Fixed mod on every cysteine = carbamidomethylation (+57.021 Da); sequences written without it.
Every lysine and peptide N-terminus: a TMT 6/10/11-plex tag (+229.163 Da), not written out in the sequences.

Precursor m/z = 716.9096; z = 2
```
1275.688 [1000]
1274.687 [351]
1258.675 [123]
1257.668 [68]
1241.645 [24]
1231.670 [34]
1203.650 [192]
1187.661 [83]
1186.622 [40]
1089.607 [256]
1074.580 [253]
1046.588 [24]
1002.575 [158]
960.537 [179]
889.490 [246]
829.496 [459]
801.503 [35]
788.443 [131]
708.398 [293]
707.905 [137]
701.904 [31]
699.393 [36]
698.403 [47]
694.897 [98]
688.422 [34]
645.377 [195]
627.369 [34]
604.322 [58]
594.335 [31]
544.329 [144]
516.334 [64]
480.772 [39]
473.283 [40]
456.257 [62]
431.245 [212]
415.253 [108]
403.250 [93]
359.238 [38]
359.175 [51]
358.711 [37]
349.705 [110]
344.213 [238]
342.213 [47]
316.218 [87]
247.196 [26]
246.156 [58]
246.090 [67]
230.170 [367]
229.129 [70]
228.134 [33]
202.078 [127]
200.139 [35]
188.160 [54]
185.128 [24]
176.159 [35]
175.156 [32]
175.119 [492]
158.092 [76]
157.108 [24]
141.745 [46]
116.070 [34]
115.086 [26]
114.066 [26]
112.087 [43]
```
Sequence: NSLTALMNLAR
Confidence: firm
PTMs: only the fixed ones
Molecular formula: C58[13C]4H110N17[15N]O18S
Precursor mass error: -1.7 ppm
Share of listed intensity explained: 65%
Cleavages seen: 9 of 10
Precursor neutral mass: 1431.805 Da
Identified fragments: 112.087: immonium R-NH3; 157.108: y(1)-H2O; 158.092: y(1)-NH3; 175.119: y(1); 185.128: AL internal; 200.139: NL-CO internal; 228.134: NL internal; 229.129: y(2)-NH3; 230.170: whole tag; 246.090: MN internal; 246.156: y(2); 316.218: a(1); 342.213: y(3)-NH3; 344.213: b(1); 359.175: LMN internal; 359.238: y(3); 403.250: a(2); 431.245: b(2); 456.257: y(4)-NH3; 473.283: y(4); 516.334: a(3); 544.329: b(3); 604.322: y(5); 627.369: b(4)-H2O; 645.377: b(4); 698.403: b(5)-H2O; 699.393: b(5)-NH3; 707.905: precursor-H2O^2+; 708.398: precursor-NH3^2+; 788.443: y(7); 801.503: a(6); 829.496: b(6); 889.490: y(8); 960.537: b(7); 1002.575: y(9); 1046.588: a(8); 1074.580: b(8); 1089.607: y(10); 1187.661: b(9)

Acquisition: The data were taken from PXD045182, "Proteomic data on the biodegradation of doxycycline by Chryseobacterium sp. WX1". The sample analysed here came from Chryseobacterium sp. P567. Conditions of this sample: strain: WX1; material: cells; time: 24 h; medium: doxycycline degradation medium. Digestion: trypsin. The instrument in this experiment was Orbitrap Exploris 480; ions were fragmented by HCD.